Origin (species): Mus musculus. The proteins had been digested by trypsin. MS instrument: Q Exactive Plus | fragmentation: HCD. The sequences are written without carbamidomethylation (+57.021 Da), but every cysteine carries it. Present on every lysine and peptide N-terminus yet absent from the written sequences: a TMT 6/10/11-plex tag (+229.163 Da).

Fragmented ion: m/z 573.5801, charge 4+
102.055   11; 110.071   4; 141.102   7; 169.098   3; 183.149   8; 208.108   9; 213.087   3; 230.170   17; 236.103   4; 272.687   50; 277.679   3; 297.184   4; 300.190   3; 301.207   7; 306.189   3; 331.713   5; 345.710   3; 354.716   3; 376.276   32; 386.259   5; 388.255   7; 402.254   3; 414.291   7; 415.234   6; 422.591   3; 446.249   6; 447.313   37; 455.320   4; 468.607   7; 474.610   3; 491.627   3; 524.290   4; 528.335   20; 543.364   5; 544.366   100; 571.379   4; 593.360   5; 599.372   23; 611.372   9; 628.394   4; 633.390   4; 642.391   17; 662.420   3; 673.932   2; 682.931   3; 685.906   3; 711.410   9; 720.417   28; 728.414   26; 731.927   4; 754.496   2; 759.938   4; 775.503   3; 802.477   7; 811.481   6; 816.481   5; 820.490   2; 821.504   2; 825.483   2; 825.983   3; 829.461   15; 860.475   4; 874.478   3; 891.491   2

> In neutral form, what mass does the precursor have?
2290.291 Da, i.e. (m/z − 1.00728) × 4.

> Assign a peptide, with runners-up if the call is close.
ALNAETPKSS(ph)PLPAK, probable

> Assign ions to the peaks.
102.055 = imm. E, 141.102 = int PA-CO, 169.098 = int PA, 230.170 = tag ion, 272.687 = y3^2+, 301.207 = b1, 376.276 = y1, 414.291 = b2, 447.313 = y2, 455.320 = int PK, 528.335 = b3, 544.366 = y3, 571.379 = a4, 599.372 = b4, 633.390 = b8-H2O^2+, 642.391 = b8^2+, 682.931 = y9-H3PO4^2+, 685.906 = b9^2+, 720.417 = b10-H3PO4^2+, 728.414 = b5, 731.927 = y9^2+, 754.496 = y5, 825.483 = b12-H3PO4^2+, 825.983 = b12-H3PO4^2+ isotope, 829.461 = b6, 874.478 = b12^2+

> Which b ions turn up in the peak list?
b1, b2, b3, b4, b5, b6, b8, b9 and b12.

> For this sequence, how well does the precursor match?
From the calculated m/z, 573.5799, an error of +0.3 ppm follows.

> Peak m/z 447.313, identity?
You are looking at y2 at m/z 447.313, which corresponds to the last 2 residues (AK), charge 1+.